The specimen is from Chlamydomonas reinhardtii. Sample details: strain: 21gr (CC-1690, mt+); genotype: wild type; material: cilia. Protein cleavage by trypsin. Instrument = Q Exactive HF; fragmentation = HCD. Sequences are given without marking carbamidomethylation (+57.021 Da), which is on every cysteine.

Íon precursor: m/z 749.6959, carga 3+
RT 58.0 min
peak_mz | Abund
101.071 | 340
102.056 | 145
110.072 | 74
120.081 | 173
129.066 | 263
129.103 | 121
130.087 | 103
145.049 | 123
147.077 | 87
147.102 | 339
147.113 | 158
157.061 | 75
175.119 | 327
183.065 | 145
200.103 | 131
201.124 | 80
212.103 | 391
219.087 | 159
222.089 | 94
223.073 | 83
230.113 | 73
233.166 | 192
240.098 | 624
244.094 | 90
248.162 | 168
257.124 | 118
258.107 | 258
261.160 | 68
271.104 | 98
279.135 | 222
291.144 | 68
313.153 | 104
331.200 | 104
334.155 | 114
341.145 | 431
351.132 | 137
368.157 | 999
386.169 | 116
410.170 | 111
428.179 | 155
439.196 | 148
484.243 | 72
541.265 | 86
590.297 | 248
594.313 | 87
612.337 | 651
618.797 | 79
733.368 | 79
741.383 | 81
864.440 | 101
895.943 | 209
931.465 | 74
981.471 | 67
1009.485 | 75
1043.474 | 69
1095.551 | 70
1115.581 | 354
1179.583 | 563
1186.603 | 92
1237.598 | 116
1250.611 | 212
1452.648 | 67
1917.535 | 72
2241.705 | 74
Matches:
  EQQAPNESLAPM[Oxidation]SVHPPSPSK - 90%
Formula: C95H151N27O34S | Calculated mass: 2246.0637 Da | Precursor mass error: +0.9 ppm | Cleavages seen: 8 of 20 | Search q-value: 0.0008 | From protein: Uncharacterized protein (CHLRE_10g450450v5, A0A2K3DB52)
Annotation: {"imm(Q)": 101.071, "a1": 102.056, "imm(H)": 110.072, "y1-H2O": 129.103, "y1-NH3": 130.087, "y1": 147.113, "internal QA": 200.103, "internal SL": 201.124, "internal PN": 212.103, "a2": 230.113, "b2-H2O": 240.098, "internal NE": 244.094, "internal QQ": 257.124, "b2": 258.107, "y3": 331.200, "internal PNE": 341.145, "b3-H2O": 368.157, "b3": 386.169, "internal PNES": 428.179, "b4-H2O": 439.196, "internal PNESL": 541.265, "y11++": 590.297, "y6": 612.337, "y17++": 895.943, "y18++": 931.465, "y11-CH4SO": 1115.581, "y11": 1179.583, "y12": 1250.611}